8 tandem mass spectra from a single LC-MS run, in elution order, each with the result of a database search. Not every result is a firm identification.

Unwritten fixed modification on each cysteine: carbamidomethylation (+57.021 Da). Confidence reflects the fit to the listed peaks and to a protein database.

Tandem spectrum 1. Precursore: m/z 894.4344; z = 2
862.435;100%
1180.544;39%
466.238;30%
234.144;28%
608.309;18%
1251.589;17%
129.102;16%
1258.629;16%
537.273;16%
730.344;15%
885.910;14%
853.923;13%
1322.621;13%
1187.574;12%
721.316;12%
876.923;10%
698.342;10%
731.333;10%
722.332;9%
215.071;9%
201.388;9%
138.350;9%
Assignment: AKEHAANETEVNM[Oxidation]ISK
Match confidence: probable, 90%
Mods: oxidation on M13
Formula: C73H122N22O28S
Precursor error: +1.3 ppm
Protein: Dipeptidyl peptidase 3 (100117644, A0A7M7H393)
Protein positions: 318-333
Residues whose order the peaks leave open: A1-E3, N7-V11, N12-M13, S15-K16
Ion assignments:
862.435;100% p-CH4SO^2+
1180.544;39% b11
466.238;30% b4
234.144;28% y2
608.309;18% b6
1251.589;17% y11
129.102;16% y1-H2O
1258.629;16% ?
537.273;16% b5
730.344;15% y13^2+
885.910;14% p-NH3^2+
853.923;13% ?
1322.621;13% y12
1187.574;12% ?
721.316;12% b13^2+
876.923;10% ?
698.342;10% y13-CH4SO^2+
731.333;10% ?
722.332;9% ?
215.071;9% ?
201.388;9% ?
138.350;9% ?

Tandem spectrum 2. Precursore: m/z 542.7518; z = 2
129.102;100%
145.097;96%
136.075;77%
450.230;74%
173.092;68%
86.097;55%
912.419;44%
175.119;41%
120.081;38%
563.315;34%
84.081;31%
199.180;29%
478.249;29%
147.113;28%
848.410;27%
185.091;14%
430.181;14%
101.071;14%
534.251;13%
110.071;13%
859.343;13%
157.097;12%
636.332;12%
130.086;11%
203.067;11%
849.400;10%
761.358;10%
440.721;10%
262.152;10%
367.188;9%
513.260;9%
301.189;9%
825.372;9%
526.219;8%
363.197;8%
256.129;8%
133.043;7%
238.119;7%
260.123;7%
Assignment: TASDM[Oxidation]ISTSR
Match confidence: secure, 99%
Mods: oxidation on M5
Formula: C41H73N13O19S
Precursor error: +2.2 ppm
Protein: PCI domain-containing protein (100115111, A0A7M7G9N7)
Protein positions: 55-64
Residues whose order the peaks leave open: T1-A2, D4-M5
Ion assignments:
129.102;100% ?
145.097;96% a2
136.075;77% ?
450.230;74% y4
173.092;68% b2
86.097;55% immonium L/I
912.419;44% ?
175.119;41% y1
120.081;38% ?
563.315;34% y5
84.081;31% ?
199.180;29% ?
478.249;29% ?
147.113;28% ?
848.410;27% y8-CH4SO
185.091;14% ?
430.181;14% ?
101.071;14% ?
534.251;13% ?
110.071;13% ?
859.343;13% ?
157.097;12% ?
636.332;12% ?
130.086;11% ?
203.067;11% internal-SD
849.400;10% ?
761.358;10% ?
440.721;10% ?
262.152;10% y2
367.188;9% ?
513.260;9% ?
301.189;9% ?
825.372;9% y7
526.219;8% ?
363.197;8% y3
256.129;8% ?
133.043;7% ?
238.119;7% ?
260.123;7% b3

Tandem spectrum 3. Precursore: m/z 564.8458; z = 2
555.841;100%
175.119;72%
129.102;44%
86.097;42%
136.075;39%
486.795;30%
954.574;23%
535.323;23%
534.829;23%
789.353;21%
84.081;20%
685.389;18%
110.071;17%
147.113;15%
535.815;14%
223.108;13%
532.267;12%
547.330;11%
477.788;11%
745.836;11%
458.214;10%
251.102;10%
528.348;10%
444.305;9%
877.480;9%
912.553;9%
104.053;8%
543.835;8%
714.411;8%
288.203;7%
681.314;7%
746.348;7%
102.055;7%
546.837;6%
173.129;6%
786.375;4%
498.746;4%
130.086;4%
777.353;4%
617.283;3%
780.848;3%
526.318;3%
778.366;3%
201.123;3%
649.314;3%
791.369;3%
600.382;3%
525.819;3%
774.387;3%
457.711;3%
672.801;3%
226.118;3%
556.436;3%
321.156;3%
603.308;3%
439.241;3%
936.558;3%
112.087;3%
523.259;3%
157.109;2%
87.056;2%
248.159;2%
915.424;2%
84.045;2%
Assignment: KIESLNRLR
Match confidence: outside chance, 35%
Also possible: something else [favoured, 65%]
Ion assignments:
555.841;100% p-H2O^2+
175.119;72% y1
129.102;44% ?
86.097;42% immonium L/I
136.075;39% ?
486.795;30% ?
954.574;23% b8
535.323;23% ?
534.829;23% ?
789.353;21% ?
84.081;20% immonium K-NH3
685.389;18% b6
110.071;17% ?
147.113;15% ?
535.815;14% ?
223.108;13% ?
532.267;12% ?
547.330;11% ?
477.788;11% b8^2+
745.836;11% ?
458.214;10% ?
251.102;10% ?
528.348;10% ?
444.305;9% y3
877.480;9% ?
912.553;9% ?
104.053;8% ?
543.835;8% ?
714.411;8% ?
288.203;7% y2
681.314;7% ?
746.348;7% ?
102.055;7% immonium E
546.837;6% ?
173.129;6% ?
786.375;4% ?
498.746;4% ?
130.086;4% ?
777.353;4% ?
617.283;3% ?
780.848;3% ?
526.318;3% ?
778.366;3% ?
201.123;3% ?
649.314;3% ?
791.369;3% ?
600.382;3% ?
525.819;3% ?
774.387;3% ?
457.711;3% ?
672.801;3% ?
226.118;3% ?
556.436;3% ?
321.156;3% ?
603.308;3% ?
439.241;3% ?
936.558;3% b8-H2O
112.087;3% immonium R-NH3
523.259;3% ?
157.109;2% y1-H2O
87.056;2% immonium N
248.159;2% ?
915.424;2% ?
84.045;2% immonium E-H2O

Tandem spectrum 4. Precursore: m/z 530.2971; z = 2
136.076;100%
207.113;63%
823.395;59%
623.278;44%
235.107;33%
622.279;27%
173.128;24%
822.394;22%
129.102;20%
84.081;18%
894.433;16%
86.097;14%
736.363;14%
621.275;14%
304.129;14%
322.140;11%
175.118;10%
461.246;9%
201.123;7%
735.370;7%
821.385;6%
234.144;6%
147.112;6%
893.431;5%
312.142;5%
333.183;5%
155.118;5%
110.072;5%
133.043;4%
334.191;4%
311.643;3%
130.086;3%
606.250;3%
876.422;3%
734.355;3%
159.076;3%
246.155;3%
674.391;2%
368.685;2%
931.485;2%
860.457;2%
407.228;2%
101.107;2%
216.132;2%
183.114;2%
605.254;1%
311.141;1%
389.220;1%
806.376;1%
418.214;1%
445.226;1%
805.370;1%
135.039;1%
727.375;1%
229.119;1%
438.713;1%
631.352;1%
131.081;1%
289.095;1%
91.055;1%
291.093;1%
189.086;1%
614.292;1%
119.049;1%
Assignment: KADAPMIVSK
Match confidence: probable, 90%
Mods: none
Formula: C46H82N12O14S
Precursor error: +0.2 ppm
Protein: Cuticle protein 6 (A0A7M7HEC3)
Protein positions: 148-157
Residues whose order the peaks leave open: D3-A4, P5-M6
Ion assignments:
136.076;100% ?
207.113;63% ?
823.395;59% ?
623.278;44% ?
235.107;33% ?
622.279;27% ?
173.128;24% ?
822.394;22% ?
129.102;20% y1-H2O
84.081;18% immonium K-NH3
894.433;16% ?
86.097;14% immonium L/I
736.363;14% ?
621.275;14% ?
304.129;14% ?
322.140;11% ?
175.118;10% ?
461.246;9% ?
201.123;7% ?
735.370;7% ?
821.385;6% ?
234.144;6% y2
147.112;6% y1
893.431;5% ?
312.142;5% ?
333.183;5% ?
155.118;5% ?
110.072;5% ?
133.043;4% ?
334.191;4% ?
311.643;3% ?
130.086;3% y1-NH3
606.250;3% ?
876.422;3% ?
734.355;3% ?
159.076;3% ?
246.155;3% ?
674.391;2% y6
368.685;2% ?
931.485;2% y9
860.457;2% y8
407.228;2% ?
101.107;2% a1
216.132;2% y2-H2O
183.114;2% b2-NH3
605.254;1% ?
311.141;1% ?
389.220;1% ?
806.376;1% ?
418.214;1% ?
445.226;1% ?
805.370;1% ?
135.039;1% ?
727.375;1% b7
229.119;1% ?
438.713;1% ?
631.352;1% ?
131.081;1% ?
289.095;1% ?
91.055;1% ?
291.093;1% ?
189.086;1% ?
614.292;1% b6
119.049;1% ?

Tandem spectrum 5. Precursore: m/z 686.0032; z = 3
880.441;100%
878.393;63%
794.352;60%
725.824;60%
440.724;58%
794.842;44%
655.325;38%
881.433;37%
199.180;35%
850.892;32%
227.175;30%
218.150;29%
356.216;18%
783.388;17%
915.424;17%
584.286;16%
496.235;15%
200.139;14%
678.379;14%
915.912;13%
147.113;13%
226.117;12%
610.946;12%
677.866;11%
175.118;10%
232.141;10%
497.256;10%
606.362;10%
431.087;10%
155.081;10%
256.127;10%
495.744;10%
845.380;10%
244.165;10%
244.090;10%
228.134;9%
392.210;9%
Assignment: LLELHGDGGSAKGGEGGETGSK
Match confidence: probable, 90%
Mods: none
Formula: C84H138N26O34
Precursor error: +0.4 ppm
Protein: Small ribosomal subunit protein eS1 (100115751, A0A7M7LJ09)
Protein positions: 231-252
Residues whose order the peaks leave open: G6-K12, G13-E18, T19-S21
Ion assignments:
880.441;100% ?
878.393;63% y10
794.352;60% y18^2+
725.824;60% y17^2+
440.724;58% ?
794.842;44% ?
655.325;38% ?
881.433;37% ?
199.180;35% a2
850.892;32% y19^2+
227.175;30% b2
218.150;29% ?
356.216;18% b3
783.388;17% ?
915.424;17% y20^2+
584.286;16% ?
496.235;15% ?
200.139;14% ?
678.379;14% ?
915.912;13% ?
147.113;13% y1
226.117;12% ?
610.946;12% ?
677.866;11% ?
175.118;10% ?
232.141;10% ?
497.256;10% ?
606.362;10% b5
431.087;10% ?
155.081;10% ?
256.127;10% ?
495.744;10% ?
845.380;10% ?
244.165;10% ?
244.090;10% ?
228.134;9% ?
392.210;9% y4

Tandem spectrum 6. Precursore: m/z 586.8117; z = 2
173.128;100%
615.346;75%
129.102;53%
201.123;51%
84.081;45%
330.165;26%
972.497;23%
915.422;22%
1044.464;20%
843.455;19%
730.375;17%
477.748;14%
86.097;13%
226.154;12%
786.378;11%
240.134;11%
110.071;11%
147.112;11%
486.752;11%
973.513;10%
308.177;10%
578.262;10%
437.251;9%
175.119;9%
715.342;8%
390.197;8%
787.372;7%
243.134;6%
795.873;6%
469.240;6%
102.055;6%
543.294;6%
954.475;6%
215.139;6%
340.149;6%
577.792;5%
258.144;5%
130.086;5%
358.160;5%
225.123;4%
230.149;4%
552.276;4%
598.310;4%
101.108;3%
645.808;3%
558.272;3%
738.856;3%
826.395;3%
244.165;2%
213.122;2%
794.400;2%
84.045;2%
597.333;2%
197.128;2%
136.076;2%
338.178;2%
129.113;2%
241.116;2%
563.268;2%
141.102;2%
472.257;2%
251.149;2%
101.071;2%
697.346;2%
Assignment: SLELDPKNEK
Match confidence: secure, 99%
Mods: none
Formula: C50H85N13O19
Precursor error: +0.3 ppm
Residues whose order the peaks leave open: P6-K7, N8-E9
Ion assignments:
173.128;100% a2
615.346;75% y5
129.102;53% y1-H2O
201.123;51% b2
84.081;45% immonium K-NH3
330.165;26% b3
972.497;23% y8
915.422;22% ?
1044.464;20% ?
843.455;19% y7
730.375;17% y6
477.748;14% y8-H2O^2+
86.097;13% immonium L/I
226.154;12% internal-PK
786.378;11% ?
240.134;11% ?
110.071;11% ?
147.112;11% y1
486.752;11% y8^2+
973.513;10% ?
308.177;10% y5^2+
578.262;10% ?
437.251;9% ?
175.119;9% ?
715.342;8% ?
390.197;8% y3
787.372;7% ?
243.134;6% internal-LE
795.873;6% ?
469.240;6% internal-PKNE
102.055;6% immonium E
543.294;6% y9^2+
954.475;6% ?
215.139;6% internal-LE-CO
340.149;6% internal-ELD-H2O
577.792;5% ?
258.144;5% y2-H2O
130.086;5% y1-NH3
358.160;5% internal-ELD
225.123;4% internal-LE-H2O
230.149;4% ?
552.276;4% ?
598.310;4% ?
101.108;3% immonium K
645.808;3% ?
558.272;3% b5
738.856;3% ?
826.395;3% ?
244.165;2% ?
213.122;2% ?
794.400;2% ?
84.045;2% immonium E-H2O
597.333;2% y5-H2O
197.128;2% ?
136.076;2% ?
338.178;2% ?
129.113;2% ?
241.116;2% ?
563.268;2% ?
141.102;2% ?
472.257;2% ?
251.149;2% ?
101.071;2% ?
697.346;2% ?

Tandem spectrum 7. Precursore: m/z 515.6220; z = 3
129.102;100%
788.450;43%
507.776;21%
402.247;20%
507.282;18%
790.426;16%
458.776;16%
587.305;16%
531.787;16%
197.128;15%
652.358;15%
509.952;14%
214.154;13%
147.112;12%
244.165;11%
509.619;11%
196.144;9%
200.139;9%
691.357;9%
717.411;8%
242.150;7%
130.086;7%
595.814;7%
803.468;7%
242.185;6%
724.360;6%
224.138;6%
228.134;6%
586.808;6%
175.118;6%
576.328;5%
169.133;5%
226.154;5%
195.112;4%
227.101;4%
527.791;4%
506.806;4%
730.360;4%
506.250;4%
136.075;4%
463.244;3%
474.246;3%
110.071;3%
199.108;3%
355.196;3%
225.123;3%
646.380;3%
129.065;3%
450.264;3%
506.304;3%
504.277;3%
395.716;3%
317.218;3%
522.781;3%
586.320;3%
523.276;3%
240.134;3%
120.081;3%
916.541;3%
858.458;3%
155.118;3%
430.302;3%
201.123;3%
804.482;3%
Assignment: QLLQGSDKRPQFK
Match confidence: probable, 90%
Mods: none
Formula: C68H113N21O20
Precursor error: -1.9 ppm
Protein: phosphoglucomutase (alpha-D-glucose-1,6-bisphosphate-dependent) (100124235, A0A7M7LMW8)
Protein positions: 208-220
Residues whose order the peaks leave open: Q1-L2, G5-D7, K8-F12
Ion assignments:
129.102;100% y1-H2O
788.450;43% ?
507.776;21% ?
402.247;20% y6^2+
507.282;18% ?
790.426;16% ?
458.776;16% ?
587.305;16% y10-NH3^2+
531.787;16% y9^2+
197.128;15% ?
652.358;15% y11^2+
509.952;14% p-H2O^3+ iso1
214.154;13% a2
147.112;12% y1
244.165;11% ?
509.619;11% p-H2O^3+
196.144;9% ?
200.139;9% ?
691.357;9% b12-NH3^2+
717.411;8% ?
242.150;7% b2
130.086;7% y1-NH3
595.814;7% y10^2+
803.468;7% ?
242.185;6% ?
724.360;6% b7-H2O
224.138;6% b2-H2O
228.134;6% ?
586.808;6% y10-H2O^2+
175.118;6% ?
576.328;5% ?
169.133;5% ?
226.154;5% ?
195.112;4% ?
227.101;4% ?
527.791;4% ?
506.806;4% ?
730.360;4% ?
506.250;4% ?
136.075;4% ?
463.244;3% ?
474.246;3% ?
110.071;3% ?
199.108;3% ?
355.196;3% ?
225.123;3% b2-NH3
646.380;3% ?
129.065;3% ?
450.264;3% ?
506.304;3% ?
504.277;3% ?
395.716;3% ?
317.218;3% ?
522.781;3% y9-H2O^2+
586.320;3% ?
523.276;3% y9-NH3^2+
240.134;3% ?
120.081;3% immonium F
916.541;3% ?
858.458;3% ?
155.118;3% ?
430.302;3% ?
201.123;3% ?
804.482;3% ?

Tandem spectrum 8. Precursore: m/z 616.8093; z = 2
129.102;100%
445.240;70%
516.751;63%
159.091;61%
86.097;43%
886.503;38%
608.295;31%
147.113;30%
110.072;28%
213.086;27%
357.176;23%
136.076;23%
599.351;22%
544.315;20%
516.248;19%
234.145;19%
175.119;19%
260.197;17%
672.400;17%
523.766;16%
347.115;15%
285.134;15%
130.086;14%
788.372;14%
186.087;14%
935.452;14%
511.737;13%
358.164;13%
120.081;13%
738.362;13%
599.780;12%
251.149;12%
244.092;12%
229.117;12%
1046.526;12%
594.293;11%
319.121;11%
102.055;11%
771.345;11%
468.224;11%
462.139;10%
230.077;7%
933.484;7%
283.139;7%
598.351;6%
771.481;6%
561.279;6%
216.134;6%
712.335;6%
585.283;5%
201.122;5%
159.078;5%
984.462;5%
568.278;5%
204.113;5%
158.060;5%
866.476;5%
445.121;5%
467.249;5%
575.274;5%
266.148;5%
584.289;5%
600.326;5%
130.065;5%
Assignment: WCDVKVPNSK
Match confidence: secure, 99%
Mods: only the fixed ones
Formula: C54H85N15O16S
Precursor error: +1.7 ppm
Residues whose order the peaks leave open: P7-N8
Ion assignments:
129.102;100% y1-H2O
445.240;70% y4
516.751;63% ?
159.091;61% immonium W
86.097;43% ?
886.503;38% y8
608.295;31% p-NH3^2+
147.113;30% y1
110.072;28% ?
213.086;27% ?
357.176;23% ?
136.076;23% ?
599.351;22% ?
544.315;20% y5
516.248;19% ?
234.145;19% y2
175.119;19% ?
260.197;17% ?
672.400;17% y6
523.766;16% y9^2+
347.115;15% b2
285.134;15% ?
130.086;14% y1-NH3
788.372;14% b6
186.087;14% ?
935.452;14% ?
511.737;13% ?
358.164;13% ?
120.081;13% ?
738.362;13% ?
599.780;12% ?
251.149;12% ?
244.092;12% ?
229.117;12% ?
1046.526;12% y9
594.293;11% ?
319.121;11% a2
102.055;11% ?
771.345;11% b6-NH3
468.224;11% ?
462.139;10% b3
230.077;7% ?
933.484;7% ?
283.139;7% ?
598.351;6% ?
771.481;6% y7
561.279;6% ?
216.134;6% y2-H2O
712.335;6% ?
585.283;5% ?
201.122;5% ?
159.078;5% ?
984.462;5% ?
568.278;5% ?
204.113;5% ?
158.060;5% ?
866.476;5% ?
445.121;5% ?
467.249;5% ?
575.274;5% ?
266.148;5% ?
584.289;5% ?
600.326;5% ?
130.065;5% ?

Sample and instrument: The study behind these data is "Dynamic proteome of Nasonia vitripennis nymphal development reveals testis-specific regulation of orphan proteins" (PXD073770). The sample material stems from Nasonia vitripennis. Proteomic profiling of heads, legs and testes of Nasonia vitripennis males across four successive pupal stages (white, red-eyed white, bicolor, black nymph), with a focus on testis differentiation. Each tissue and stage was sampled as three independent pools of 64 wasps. The proteins were cleaved with trypsin. Data were collected on Q Exactive HF.